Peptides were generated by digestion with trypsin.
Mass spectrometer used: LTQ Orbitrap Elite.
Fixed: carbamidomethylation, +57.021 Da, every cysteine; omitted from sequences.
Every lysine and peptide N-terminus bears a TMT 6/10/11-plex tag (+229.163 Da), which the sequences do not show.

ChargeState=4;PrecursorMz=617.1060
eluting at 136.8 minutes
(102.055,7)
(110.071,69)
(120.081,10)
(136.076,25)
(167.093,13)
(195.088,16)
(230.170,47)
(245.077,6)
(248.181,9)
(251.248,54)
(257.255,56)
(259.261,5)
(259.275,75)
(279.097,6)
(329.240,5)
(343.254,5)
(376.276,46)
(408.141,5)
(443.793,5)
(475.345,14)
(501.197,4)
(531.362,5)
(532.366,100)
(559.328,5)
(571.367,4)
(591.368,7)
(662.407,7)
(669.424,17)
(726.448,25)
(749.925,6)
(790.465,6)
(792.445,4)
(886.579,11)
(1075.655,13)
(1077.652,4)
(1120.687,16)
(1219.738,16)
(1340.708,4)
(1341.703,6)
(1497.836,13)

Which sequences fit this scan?
1) KAIDFSVYDEIGHGVK: secure

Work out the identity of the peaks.
532.366: y3 | 110.071: immonium H | 230.170: cleaved tag | 376.276: y1 | 726.448: y5 | 136.076: immonium Y | 669.424: y4 | 1219.738: b7 | 195.088: GH internal | 1120.687: b6 | 475.345: y2 | 1497.836: b9 | 167.093: GH-CO internal | 886.579: b4 | 120.081: immonium F | 102.055: immonium E | 279.097: YD internal | 245.077: DE internal | 443.793: b4++ | 408.141: YDE internal